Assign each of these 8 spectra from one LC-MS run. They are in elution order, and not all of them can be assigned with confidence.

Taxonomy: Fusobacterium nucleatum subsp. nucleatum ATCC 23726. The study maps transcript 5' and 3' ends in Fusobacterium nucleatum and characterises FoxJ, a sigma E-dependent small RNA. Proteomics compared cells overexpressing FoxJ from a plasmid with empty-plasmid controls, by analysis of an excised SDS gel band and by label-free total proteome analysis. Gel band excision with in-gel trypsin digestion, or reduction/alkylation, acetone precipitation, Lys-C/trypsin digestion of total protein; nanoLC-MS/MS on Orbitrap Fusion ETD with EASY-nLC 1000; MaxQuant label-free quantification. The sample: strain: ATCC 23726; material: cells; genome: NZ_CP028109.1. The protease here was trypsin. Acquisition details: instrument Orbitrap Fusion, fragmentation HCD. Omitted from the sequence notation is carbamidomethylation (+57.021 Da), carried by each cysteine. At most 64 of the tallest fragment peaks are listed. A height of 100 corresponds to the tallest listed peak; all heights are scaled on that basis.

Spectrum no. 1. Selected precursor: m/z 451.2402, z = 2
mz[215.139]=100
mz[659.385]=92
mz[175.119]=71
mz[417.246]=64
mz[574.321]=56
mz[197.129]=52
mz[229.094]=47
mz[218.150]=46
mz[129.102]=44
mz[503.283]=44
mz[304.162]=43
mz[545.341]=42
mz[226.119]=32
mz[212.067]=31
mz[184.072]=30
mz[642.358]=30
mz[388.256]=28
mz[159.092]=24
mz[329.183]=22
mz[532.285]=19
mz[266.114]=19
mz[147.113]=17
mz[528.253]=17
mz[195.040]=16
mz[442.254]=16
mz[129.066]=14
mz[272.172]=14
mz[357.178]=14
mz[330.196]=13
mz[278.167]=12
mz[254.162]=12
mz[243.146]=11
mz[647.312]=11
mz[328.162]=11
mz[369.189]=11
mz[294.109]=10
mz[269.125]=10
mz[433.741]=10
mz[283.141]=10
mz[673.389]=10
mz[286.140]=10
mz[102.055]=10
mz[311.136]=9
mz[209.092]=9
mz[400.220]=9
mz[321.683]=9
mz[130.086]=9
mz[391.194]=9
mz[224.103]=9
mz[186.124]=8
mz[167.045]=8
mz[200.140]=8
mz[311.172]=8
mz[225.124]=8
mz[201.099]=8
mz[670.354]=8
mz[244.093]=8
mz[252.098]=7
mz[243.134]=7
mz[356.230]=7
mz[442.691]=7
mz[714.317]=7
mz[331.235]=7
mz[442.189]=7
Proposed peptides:
1. NNVAN[Deamidated]GIAK - very strong
Species: Fusobacterium nucleatum
Peak annotations:
| m/z | ion |
|---|---|
| 129.102 | y1-H2O+ |
| 130.086 | y1-NH3+ |
| 147.113 | y1+ |
| 200.140 | y2-H2O+ |
| 201.099 | a2+ |
| 212.067 | b2-NH3+ |
| 218.150 | y2+ |
| 229.094 | b2+ |
| 244.093 | internal-AN[Deamidated]G |
| 286.140 | internal-VAN[Deamidated] |
| 311.136 | b3-NH3+ |
| 328.162 | b3+ |
| 331.235 | y3+ |
| 357.178 | internal-AN[Deamidated]GI |
| 388.256 | y4+ |
| 503.283 | y5+ |
| 574.321 | y6+ |
| 673.389 | y7+ |

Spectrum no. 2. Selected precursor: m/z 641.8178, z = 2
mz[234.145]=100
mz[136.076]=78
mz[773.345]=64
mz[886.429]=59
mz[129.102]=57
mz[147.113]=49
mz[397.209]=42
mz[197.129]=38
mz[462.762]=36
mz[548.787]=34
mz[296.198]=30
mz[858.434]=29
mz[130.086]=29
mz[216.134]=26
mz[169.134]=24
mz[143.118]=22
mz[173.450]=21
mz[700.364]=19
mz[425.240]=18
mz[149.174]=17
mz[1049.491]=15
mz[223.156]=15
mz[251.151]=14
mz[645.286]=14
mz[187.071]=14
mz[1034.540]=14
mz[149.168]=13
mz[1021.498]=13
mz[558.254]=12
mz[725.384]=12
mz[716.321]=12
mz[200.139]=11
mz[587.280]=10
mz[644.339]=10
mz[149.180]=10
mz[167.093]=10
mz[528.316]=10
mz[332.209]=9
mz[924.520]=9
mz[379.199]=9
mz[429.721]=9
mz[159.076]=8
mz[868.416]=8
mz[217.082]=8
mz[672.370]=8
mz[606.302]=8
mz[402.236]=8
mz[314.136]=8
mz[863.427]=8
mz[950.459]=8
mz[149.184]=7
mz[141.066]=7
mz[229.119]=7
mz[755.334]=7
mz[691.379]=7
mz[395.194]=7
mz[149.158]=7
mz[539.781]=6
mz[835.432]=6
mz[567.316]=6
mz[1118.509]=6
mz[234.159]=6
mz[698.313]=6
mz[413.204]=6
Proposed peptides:
1. ADGDGK[Methyl]SAGIYSK - strong
Species: Fusobacterium nucleatum
Peak annotations:
| m/z | ion |
|---|---|
| 129.102 | y1-H2O+ |
| 130.086 | y1-NH3+ |
| 136.076 | Y immonium |
| 147.113 | y1+ |
| 159.076 | a2+ |
| 187.071 | b2+ |
| 200.139 | internal-GK[Methyl] |
| 216.134 | y2-H2O+ |
| 234.145 | y2+ |
| 379.199 | y3-H2O+ |
| 397.209 | y3+ |
| 462.762 | y9++ |
| 539.781 | y11-H2O++ |
| 548.787 | y11++ |
| 558.254 | b6+ |
| 567.316 | y5+ |
| 606.302 | y12++ |
| 645.286 | b7+ |
| 698.313 | b8-H2O+ |
| 716.321 | b8+ |
| 725.384 | y7+ |
| 755.334 | b9-H2O+ |
| 773.345 | b9+ |
| 858.434 | a10+ |
| 868.416 | b10-H2O+ |
| 886.429 | b10+ |
| 924.520 | y9+ |
| 1021.498 | a11+ |
| 1049.491 | b11+ |
| 1118.509 | b12-H2O+ |

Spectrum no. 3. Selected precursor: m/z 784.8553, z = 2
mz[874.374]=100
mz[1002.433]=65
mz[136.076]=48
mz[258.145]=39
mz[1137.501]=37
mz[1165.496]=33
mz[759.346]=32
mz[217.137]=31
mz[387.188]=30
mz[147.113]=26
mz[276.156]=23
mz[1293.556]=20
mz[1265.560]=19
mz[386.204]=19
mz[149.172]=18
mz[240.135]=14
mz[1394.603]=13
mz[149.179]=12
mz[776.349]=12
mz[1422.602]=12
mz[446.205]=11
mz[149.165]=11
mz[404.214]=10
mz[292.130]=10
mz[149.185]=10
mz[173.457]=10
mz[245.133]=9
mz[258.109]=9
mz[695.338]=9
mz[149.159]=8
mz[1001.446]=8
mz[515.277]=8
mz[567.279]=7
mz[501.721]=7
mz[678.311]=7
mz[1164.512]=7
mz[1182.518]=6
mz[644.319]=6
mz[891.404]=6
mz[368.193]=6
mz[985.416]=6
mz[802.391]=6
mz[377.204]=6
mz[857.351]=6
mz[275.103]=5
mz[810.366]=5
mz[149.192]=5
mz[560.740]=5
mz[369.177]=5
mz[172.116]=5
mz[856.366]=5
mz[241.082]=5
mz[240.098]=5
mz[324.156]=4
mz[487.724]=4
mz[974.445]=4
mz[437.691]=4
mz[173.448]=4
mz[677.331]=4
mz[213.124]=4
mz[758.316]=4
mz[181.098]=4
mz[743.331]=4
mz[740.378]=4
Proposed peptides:
1. MLNREDN[Deamidated]QYQEK - very strong
Species: Fusobacterium nucleatum
Peak annotations:
| m/z | ion |
|---|---|
| 136.076 | Y immonium |
| 147.113 | y1+ |
| 217.137 | a2+ |
| 240.098 | internal-QE-H2O |
| 245.133 | b2+ |
| 258.109 | internal-QE |
| 258.145 | y2-H2O+ |
| 276.156 | y2+ |
| 292.130 | internal-QY |
| 386.204 | y3-H2O+ |
| 387.188 | y3-NH3+ |
| 404.214 | y3+ |
| 437.691 | b7++ |
| 501.721 | b8++ |
| 515.277 | b4+ |
| 567.279 | y4+ |
| 644.319 | b5+ |
| 677.331 | y5-H2O+ |
| 678.311 | y5-NH3+ |
| 695.338 | y5+ |
| 759.346 | b6+ |
| 776.349 | precursor-NH3++ |
| 810.366 | y6+ |
| 856.366 | b7-H2O+ |
| 857.351 | b7-NH3+ |
| 874.374 | b7+ |
| 974.445 | a8+ |
| 1002.433 | b8+ |
| 1137.501 | a9+ |
| 1165.496 | b9+ |
| 1265.560 | a10+ |
| 1293.556 | b10+ |
| 1394.603 | a11+ |
| 1422.602 | b11+ |

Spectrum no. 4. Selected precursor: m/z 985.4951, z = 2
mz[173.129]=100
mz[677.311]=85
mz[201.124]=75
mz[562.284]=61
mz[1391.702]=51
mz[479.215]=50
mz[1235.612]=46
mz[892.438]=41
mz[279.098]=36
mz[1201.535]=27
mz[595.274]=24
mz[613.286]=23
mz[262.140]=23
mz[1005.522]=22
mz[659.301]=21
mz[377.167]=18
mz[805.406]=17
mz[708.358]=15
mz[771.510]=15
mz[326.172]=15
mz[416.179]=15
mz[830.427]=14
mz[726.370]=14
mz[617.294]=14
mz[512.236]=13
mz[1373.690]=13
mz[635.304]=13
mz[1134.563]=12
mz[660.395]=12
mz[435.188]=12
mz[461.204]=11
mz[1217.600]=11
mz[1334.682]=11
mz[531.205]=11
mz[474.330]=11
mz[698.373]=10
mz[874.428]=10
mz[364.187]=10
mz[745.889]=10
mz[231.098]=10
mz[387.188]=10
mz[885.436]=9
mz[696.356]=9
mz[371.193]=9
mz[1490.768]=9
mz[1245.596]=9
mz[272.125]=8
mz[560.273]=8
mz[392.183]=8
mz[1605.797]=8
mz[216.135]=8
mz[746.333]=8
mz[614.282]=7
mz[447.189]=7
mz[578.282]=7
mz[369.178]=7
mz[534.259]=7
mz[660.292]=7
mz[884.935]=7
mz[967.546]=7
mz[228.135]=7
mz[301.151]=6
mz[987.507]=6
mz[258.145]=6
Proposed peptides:
1. SIYDVGVTEISKN[Deamidated]GKDDK via the M+1 peak - strong
Species: Fusobacterium nucleatum
Peak annotations:
| m/z | ion |
|---|---|
| 173.129 | a2+ |
| 201.124 | b2+ |
| 216.135 | internal-SK |
| 231.098 | internal-TE |
| 258.145 | internal-GVT |
| 262.140 | y2+ |
| 272.125 | internal-DVG |
| 279.098 | internal-YD |
| 301.151 | internal-KN[Deamidated]G |
| 364.187 | b3+ |
| 371.193 | internal-DVGV |
| 377.167 | y3+ |
| 387.188 | internal-GVTE |
| 392.183 | internal-IYD |
| 416.179 | internal-N[Deamidated]GKD |
| 435.188 | internal-YDVG |
| 461.204 | b4-H2O+ |
| 479.215 | b4+ |
| 560.273 | b5-H2O+ |
| 562.284 | y5+ |
| 578.282 | b5+ |
| 617.294 | b6-H2O+ |
| 635.304 | b6+ |
| 659.301 | y6-H2O+ |
| 677.311 | y6+ |
| 696.356 | y13++ |
| 745.889 | y14++ |
| 805.406 | y7+ |
| 874.428 | y8-H2O+ |
| 884.935 | y16++ |
| 885.436 | y16++ iso1 |
| 892.438 | y8+ |
| 987.507 | y9-H2O+ |
| 1005.522 | y9+ |
| 1134.563 | y10+ |
| 1217.600 | y11-H2O+ |
| 1235.612 | y11+ |
| 1334.682 | y12+ |
| 1373.690 | y13-H2O+ |
| 1391.702 | y13+ |
| 1490.768 | y14+ |
| 1605.797 | y15+ |

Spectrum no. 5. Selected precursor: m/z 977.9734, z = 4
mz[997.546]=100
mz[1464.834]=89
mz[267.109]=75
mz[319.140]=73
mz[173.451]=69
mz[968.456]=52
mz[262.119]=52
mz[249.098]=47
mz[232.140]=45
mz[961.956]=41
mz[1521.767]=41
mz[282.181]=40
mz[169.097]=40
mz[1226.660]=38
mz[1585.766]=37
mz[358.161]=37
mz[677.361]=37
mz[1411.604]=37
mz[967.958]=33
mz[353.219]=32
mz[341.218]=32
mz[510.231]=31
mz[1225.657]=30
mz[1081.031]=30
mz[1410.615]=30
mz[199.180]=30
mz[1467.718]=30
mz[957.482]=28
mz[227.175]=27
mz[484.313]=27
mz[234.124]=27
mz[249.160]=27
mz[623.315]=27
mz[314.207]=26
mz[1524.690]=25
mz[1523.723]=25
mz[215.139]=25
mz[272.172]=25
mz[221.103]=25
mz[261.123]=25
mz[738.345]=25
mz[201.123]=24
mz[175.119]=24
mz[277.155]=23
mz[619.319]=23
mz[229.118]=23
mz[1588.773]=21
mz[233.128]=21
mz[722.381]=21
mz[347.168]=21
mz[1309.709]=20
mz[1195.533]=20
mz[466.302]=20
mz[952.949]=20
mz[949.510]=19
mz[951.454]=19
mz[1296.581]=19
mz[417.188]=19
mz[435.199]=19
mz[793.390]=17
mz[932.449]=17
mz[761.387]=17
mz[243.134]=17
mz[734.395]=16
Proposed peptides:
1. EHPAIAPYLEGGTSIEYSGHLVPEEGLHM[Oxidation]VPELYR via the M+2 peak - weak
Peak annotations:
| m/z | ion |
|---|---|
| 175.119 | y1+ |
| 249.098 | b2-H2O+ |
| 267.109 | b2+ |
| 417.188 | b4-H2O+ |
| 435.199 | b4+ |
| 619.319 | b6+ |
| 677.361 | y5+ |
| 761.387 | y13-CH4SO++ |
| 793.390 | y13++ |
| 1521.767 | y13-CH4SO+ |
| 1585.766 | y13+ |

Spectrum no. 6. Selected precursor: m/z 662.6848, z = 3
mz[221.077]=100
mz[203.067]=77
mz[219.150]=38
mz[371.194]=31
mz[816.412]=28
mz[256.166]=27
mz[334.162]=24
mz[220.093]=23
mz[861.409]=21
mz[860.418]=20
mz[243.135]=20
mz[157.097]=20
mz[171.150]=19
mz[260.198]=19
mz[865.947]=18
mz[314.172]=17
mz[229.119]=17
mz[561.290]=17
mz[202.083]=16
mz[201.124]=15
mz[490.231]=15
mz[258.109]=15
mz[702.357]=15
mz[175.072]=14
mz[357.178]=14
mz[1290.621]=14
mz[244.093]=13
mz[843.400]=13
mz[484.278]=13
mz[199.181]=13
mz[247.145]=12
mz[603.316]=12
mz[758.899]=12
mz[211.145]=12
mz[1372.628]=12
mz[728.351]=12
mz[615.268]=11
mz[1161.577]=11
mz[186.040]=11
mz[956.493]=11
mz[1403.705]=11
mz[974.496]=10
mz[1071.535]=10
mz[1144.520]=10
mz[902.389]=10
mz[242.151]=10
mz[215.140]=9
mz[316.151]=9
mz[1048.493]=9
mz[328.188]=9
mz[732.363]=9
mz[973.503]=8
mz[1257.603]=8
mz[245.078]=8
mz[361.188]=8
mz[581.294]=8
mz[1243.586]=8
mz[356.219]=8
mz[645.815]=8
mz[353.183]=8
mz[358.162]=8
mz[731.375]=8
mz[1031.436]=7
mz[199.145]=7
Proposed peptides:
1. GVVVDILELSREN[Deamidated]GDELK - strong
Species: Fusobacterium nucleatum
Peak annotations:
| m/z | ion |
|---|---|
| 157.097 | b2+ |
| 256.166 | b3+ |
| 260.198 | y2+ |
| 314.172 | internal-VVD |
| 328.188 | internal-VDI |
| 356.219 | internal-ILE |
| 358.162 | internal-DEL |
| 561.290 | y5+ |
| 581.294 | y10++ |
| 645.815 | y11++ |
| 702.357 | y12++ |
| 758.899 | y13++ |
| 816.412 | y14++ |
| 865.947 | y15++ |
| 956.493 | y17-NH3++ |
| 1048.493 | y9+ |
| 1161.577 | y10+ |
| 1290.621 | y11+ |
| 1403.705 | y12+ |

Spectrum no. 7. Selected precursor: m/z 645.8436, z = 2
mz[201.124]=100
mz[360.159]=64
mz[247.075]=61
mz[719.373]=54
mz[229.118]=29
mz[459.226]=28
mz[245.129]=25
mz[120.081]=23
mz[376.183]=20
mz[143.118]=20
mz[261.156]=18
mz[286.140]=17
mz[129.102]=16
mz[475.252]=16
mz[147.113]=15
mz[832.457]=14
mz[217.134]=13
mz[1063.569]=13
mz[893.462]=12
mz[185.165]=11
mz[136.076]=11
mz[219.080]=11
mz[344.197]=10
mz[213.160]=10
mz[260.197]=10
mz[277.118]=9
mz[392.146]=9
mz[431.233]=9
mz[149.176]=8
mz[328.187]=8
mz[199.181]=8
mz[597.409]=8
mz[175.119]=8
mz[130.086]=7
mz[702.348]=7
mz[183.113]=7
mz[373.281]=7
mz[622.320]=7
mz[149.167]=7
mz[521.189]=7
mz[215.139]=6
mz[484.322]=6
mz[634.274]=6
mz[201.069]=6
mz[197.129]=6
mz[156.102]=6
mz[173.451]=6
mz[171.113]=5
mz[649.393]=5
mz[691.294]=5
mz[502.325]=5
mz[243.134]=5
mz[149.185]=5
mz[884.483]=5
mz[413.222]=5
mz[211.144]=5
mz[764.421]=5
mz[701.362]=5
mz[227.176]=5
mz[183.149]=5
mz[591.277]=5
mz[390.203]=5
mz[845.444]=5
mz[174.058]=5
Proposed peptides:
1. MDLVIPFVN[Deamidated]NK - strong
Species: Fusobacterium nucleatum
Peak annotations:
| m/z | ion |
|---|---|
| 120.081 | F immonium |
| 129.102 | y1-H2O+ |
| 130.086 | y1-NH3+ |
| 147.113 | y1+ |
| 183.149 | internal-IP-CO |
| 185.165 | internal-LV-CO |
| 201.124 | internal-DL-CO |
| 211.144 | internal-IP |
| 213.160 | internal-LV |
| 217.134 | internal-PF-CO |
| 219.080 | a2+ |
| 229.118 | internal-DL |
| 245.129 | internal-PF |
| 247.075 | b2+ |
| 261.156 | y2+ |
| 328.187 | internal-DLV |
| 344.197 | internal-PFV |
| 360.159 | b3+ |
| 376.183 | y3+ |
| 431.233 | a4+ |
| 459.226 | b4+ |
| 475.252 | y4+ |
| 622.320 | y5+ |
| 702.348 | y6-NH3+ |
| 719.373 | y6+ |
| 832.457 | y7+ |

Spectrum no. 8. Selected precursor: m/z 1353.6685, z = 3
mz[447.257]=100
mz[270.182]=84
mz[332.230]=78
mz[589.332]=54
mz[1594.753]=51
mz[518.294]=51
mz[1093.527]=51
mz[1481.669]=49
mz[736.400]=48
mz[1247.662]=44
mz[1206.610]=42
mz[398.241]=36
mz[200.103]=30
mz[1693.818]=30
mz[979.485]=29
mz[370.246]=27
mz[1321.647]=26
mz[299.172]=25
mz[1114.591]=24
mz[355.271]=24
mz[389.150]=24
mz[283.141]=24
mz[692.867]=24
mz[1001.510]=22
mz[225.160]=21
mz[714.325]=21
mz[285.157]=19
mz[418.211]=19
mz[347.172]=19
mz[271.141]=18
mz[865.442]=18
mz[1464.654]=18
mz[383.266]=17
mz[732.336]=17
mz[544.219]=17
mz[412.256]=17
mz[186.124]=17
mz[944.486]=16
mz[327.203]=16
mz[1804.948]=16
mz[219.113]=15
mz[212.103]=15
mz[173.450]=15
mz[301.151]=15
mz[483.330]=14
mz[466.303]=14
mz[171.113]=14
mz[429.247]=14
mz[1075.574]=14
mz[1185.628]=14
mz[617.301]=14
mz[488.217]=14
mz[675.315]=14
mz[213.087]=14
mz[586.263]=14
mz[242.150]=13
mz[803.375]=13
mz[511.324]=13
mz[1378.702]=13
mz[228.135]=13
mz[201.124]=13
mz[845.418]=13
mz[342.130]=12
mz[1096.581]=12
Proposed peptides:
1. VGIIGAGTM[Oxidation]GAGIAQAFAQTEGFTVVLCDINNEFAAN[Deamidated]GKK via the M+1 peak - strong
Species: Fusobacterium nucleatum
Peak annotations:
| m/z | ion |
|---|---|
| 171.113 | internal-GI |
| 186.124 | internal-GK |
| 200.103 | internal-AQ |
| 201.124 | internal-TV |
| 219.113 | internal-AF |
| 228.135 | internal-IN |
| 242.150 | internal-IGA |
| 270.182 | b3+ |
| 271.141 | internal-AQA |
| 283.141 | internal-AQT-H2O |
| 299.172 | internal-IGAG |
| 301.151 | internal-AQT |
| 332.230 | y3+ |
| 347.172 | internal-QAF |
| 355.271 | a4+ |
| 383.266 | b4+ |
| 389.150 | internal-LCD |
| 418.211 | internal-AQAF |
| 429.247 | y4-H2O+ |
| 447.257 | y4+ |
| 483.330 | a6+ |
| 488.217 | internal-VLCD |
| 511.324 | b6+ |
| 518.294 | y5+ |
| 589.332 | y6+ |
| 732.336 | y13-H2O++ |
| 736.400 | y7+ |
| 865.442 | y8+ |
| 944.486 | b11+ |
| 979.485 | y9+ |
| 1001.510 | b12+ |
| 1093.527 | y10+ |
| 1096.581 | b13-H2O+ |
| 1114.591 | b13+ |
| 1185.628 | b14+ |
| 1206.610 | y11+ |
| 1321.647 | y12+ |
| 1464.654 | y13-NH3+ |
| 1481.669 | y13+ |
| 1594.753 | y14+ |
| 1693.818 | y15+ |